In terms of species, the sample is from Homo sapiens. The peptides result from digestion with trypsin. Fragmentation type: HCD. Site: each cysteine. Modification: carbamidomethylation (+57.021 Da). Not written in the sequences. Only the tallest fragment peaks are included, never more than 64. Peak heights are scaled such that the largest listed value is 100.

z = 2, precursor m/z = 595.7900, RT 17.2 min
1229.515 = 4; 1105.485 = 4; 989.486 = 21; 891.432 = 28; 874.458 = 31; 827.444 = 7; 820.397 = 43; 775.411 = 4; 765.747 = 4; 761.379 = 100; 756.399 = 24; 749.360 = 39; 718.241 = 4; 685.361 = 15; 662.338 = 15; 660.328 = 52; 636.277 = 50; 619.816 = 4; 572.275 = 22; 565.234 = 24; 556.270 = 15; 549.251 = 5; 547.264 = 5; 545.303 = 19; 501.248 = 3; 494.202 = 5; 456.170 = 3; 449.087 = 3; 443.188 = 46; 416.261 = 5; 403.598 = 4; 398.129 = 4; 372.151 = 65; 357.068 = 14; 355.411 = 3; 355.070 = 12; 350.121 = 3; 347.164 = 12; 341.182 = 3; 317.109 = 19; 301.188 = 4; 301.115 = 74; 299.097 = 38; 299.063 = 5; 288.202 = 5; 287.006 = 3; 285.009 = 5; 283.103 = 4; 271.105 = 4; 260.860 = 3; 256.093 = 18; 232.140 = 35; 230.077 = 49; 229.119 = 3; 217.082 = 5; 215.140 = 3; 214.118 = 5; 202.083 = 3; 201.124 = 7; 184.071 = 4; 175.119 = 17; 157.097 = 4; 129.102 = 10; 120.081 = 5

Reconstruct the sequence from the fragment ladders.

Converting the precursor at m/z 595.7900 (2+) to neutral mass gives 1189.565 Da.

y ladder, read from the C-terminal end, beginning with water plus a proton (19.018):
y1 175.119: +156.101 = R
y2 288.202: +113.083 = L/I
y3 416.261: +128.059 = Q
y4 545.303: +129.042 = E
y5 660.328: +115.025 = D
y6 761.379: +101.051 = T
y7 874.458: +113.079 = L/I
y8 989.486: +115.028 = D
Spacing between the final y ion and MH+: 201.09 = perhaps N + S (order unknown)

Stepping through the b ions from the N-terminus, beginning from a proton (1.007):
b2 202.083: +201.076 = perhaps N + S (order unknown)
b3 317.109: +115.026 = D

Result: [gap 201.076]DLTDEQLR, incomplete where a mass is shown. Each L may be isoleucine.

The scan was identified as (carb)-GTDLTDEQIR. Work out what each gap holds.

The gap of 201.076 is (carb)-GT, calculated 201.075.
Total: 1189.557 Da calculated, 1189.565 Da from the precursor.

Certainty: 0.99
Peak annotations: 175.119 = y1; 184.071 = b2-H2O; 202.083 = b2; 288.202 = y2; 299.097 = b3-H2O; 317.109 = b3; 416.261 = y3; 545.303 = y4; 660.328 = y5; 761.379 = y6; 874.458 = y7; 989.486 = y8